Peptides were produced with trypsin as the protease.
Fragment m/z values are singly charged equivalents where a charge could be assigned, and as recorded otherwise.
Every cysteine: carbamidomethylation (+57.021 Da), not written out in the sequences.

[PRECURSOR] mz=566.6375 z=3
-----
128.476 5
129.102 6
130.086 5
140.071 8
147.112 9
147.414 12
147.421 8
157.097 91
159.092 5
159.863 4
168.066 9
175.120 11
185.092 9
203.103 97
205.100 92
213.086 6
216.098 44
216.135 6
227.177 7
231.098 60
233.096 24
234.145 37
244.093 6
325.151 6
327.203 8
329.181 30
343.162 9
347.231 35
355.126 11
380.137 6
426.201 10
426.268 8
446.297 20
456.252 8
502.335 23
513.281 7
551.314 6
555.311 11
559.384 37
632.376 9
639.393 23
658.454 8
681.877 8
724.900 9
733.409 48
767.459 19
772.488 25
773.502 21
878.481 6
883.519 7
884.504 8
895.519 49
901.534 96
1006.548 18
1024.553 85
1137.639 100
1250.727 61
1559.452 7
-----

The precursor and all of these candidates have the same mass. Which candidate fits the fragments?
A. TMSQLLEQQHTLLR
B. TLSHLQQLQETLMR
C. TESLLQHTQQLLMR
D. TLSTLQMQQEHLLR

TMSQLLEQQHTLLR, candidate A. Looking at matched b and y ions, we get 10 for A, 1 for B, 2 for C and 1 for D.

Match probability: 99%
Ions assigned: 175.120 y(1); 205.100 a(2); 216.098 SQ internal; 227.177 LL internal; 233.096 b(2); 329.181 SQL internal; 502.335 y(4); 639.393 y(5); 724.900 y(12)-NH3(2+); 733.409 y(12)(2+); 767.459 y(6); 878.481 y(7)-NH3; 895.519 y(7); 1006.548 y(8)-H2O; 1024.553 y(8); 1137.639 y(9); 1250.727 y(10)